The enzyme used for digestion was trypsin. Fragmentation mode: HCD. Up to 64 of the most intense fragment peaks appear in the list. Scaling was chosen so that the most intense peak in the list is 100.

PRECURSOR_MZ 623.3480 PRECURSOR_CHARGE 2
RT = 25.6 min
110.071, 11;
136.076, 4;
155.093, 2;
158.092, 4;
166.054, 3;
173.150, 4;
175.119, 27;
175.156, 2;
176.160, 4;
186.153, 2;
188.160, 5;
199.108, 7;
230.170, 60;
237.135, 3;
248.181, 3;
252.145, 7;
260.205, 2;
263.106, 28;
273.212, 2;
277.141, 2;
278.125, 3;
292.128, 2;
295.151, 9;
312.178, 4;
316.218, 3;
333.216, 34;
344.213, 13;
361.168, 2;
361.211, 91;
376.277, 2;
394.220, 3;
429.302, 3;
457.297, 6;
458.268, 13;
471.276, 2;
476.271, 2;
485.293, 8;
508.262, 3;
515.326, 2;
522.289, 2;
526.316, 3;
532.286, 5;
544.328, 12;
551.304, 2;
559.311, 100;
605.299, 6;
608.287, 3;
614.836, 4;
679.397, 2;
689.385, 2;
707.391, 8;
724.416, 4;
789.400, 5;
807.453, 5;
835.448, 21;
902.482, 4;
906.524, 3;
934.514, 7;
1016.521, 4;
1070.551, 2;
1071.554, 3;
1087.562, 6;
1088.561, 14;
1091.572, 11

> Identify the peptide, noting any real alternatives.
[+229.1629]-NLSYQVHR, very high

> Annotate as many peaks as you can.
ion	m/z
immonium H	110.071
immonium Y	136.076
y_1-NH3	158.092
y_1	175.119
tag ion	230.170
y_2-NH3	295.151
y_2	312.178
a_1	316.218
b_1	344.213
y_3-NH3	394.220
a_2	429.302
b_2	457.297
b_3-H2O	526.316
b_3	544.328
prec-NH3++	614.836
a_4	679.397
b_4-H2O	689.385
b_4	707.391
y_6	789.400
a_5	807.453
b_5	835.448
y_7	902.482
a_6	906.524
b_6	934.514

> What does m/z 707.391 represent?
That peak, m/z 707.391, is b_4: the first 4 residues (NLSY), charge 1+.

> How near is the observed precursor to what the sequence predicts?
By calculation the m/z is 623.3487, which means an error of -1.1 ppm.

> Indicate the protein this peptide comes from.
Catenin delta-1 (CTNND1, O60716, Homo sapiens), residues 585 to 592 (not unique: other genes encoding it, 3).

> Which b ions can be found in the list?
b1, b2, b3, b4, b5 and b6.